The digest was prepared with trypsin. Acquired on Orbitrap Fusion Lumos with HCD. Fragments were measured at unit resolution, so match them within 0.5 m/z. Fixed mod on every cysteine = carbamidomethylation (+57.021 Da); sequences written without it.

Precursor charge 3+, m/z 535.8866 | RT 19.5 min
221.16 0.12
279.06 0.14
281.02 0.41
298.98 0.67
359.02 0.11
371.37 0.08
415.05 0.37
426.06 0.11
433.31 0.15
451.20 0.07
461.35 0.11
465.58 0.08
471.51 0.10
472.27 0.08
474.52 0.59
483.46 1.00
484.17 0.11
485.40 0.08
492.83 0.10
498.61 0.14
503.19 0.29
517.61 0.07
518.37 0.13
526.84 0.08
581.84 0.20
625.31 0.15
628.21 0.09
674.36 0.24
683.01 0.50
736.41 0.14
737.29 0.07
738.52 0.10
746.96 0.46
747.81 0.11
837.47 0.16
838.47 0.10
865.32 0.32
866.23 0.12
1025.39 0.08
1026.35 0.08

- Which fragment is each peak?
  865.32 [y_7]; 433.31 [y_7(2+)]; 1025.39 [y_8 +C]; 581.84 [y_9(2+) +H]; 625.31 [y_10(2+) +S]; 683.01 [y_11(2+) +D]; 746.96 [y_12(2+) +K]; 371.37 [b_6(2+)]; 484.17 [b_8(2+) +PE]; 866.23 [y_7 M+1]

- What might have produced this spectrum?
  {"IKDSHCPECGCDK": "secure, 99%"}

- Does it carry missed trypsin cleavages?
  After K2; 1 in total.

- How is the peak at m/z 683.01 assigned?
  Identity of m/z 683.01: y_11(2+) - the last 11 residues (DSHCPECGCDK), charge 2+.